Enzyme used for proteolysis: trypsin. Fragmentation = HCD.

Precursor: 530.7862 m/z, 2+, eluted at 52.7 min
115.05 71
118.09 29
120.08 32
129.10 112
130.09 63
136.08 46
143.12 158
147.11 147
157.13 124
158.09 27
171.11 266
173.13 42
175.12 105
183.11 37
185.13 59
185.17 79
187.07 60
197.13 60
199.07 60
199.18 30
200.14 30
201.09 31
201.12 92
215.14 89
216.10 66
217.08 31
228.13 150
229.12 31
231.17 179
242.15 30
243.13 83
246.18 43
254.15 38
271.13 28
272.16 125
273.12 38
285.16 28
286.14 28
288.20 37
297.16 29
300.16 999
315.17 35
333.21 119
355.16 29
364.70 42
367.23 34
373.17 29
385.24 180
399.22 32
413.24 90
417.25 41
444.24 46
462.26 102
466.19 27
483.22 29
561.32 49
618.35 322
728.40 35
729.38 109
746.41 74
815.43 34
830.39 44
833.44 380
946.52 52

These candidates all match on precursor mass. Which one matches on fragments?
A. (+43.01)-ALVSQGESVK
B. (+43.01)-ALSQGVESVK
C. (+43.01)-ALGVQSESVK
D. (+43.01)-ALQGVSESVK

(+43.01)-ALSQGVESVK, listed as B.

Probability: 0.99
Fragment matches: 833.44 y8; 618.35 y6; 228.13 b2; 147.11 y1; 272.16 y5-H2O^2; 333.21 y3; 129.10 y1-H2O; 729.38 y7-NH3; 462.26 y4; 746.41 y7; 115.05 b1; 130.09 y1-NH3; 946.52 y9; 561.32 y5; 444.24 y4-H2O; 246.18 y2; 364.70 y7-H2O^2; 273.12 internal SQG; 315.17 b3; 728.40 y7-H2O; 815.43 y8-H2O; 200.14 a2; 373.17 internal GVES; 483.22 b5-NH3; 297.16 b3-H2O; 285.16 internal QGV; 286.14 internal GVE